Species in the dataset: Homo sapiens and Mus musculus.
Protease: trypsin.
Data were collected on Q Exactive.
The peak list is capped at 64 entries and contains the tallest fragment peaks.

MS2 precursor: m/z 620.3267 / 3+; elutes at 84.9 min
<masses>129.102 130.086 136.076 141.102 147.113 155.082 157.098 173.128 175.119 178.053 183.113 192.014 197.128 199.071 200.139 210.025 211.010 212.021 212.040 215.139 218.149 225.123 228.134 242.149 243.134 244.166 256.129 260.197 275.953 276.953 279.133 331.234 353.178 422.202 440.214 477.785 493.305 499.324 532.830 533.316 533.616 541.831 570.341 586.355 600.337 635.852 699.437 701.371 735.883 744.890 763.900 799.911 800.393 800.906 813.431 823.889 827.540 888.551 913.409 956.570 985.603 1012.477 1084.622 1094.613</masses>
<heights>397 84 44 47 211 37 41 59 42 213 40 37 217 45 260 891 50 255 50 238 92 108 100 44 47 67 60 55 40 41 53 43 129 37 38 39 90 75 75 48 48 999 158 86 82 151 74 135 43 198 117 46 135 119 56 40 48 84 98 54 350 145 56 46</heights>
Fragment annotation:
m/z 147.113: y1
m/z 260.197: y2
m/z 331.234: y3
m/z 499.324: y5
m/z 586.355: y6
m/z 699.437: y7
m/z 827.540: y8
m/z 956.570: y9
m/z 1084.622: y10
m/z 600.337: y11²⁺
m/z 635.852: y12²⁺
m/z 701.371: y13²⁺
m/z 744.890: y14²⁺
m/z 243.134: b2
m/z 800.393: b15²⁺
m/z 129.102: y1-H2O
m/z 130.086: y1-NH3
m/z 735.883: y14-H2O²⁺
m/z 799.911: y15-H2O²⁺
m/z 225.123: b2-H2O
m/z 353.178: b3-H2O
m/z 440.214: b4-H2O
m/z 215.139: a2
m/z 256.129: internal-SPA
Peptide matches: {"ELQSMADQEKISPAALK": 0.99}
Modifications: none
Chemical formula: C79H135N21O28S
Calculated mass: 1857.9506 Da
Explained intensity: 33%
Bonds covered: 14 of 16
Measured neutral mass: 1857.958 Da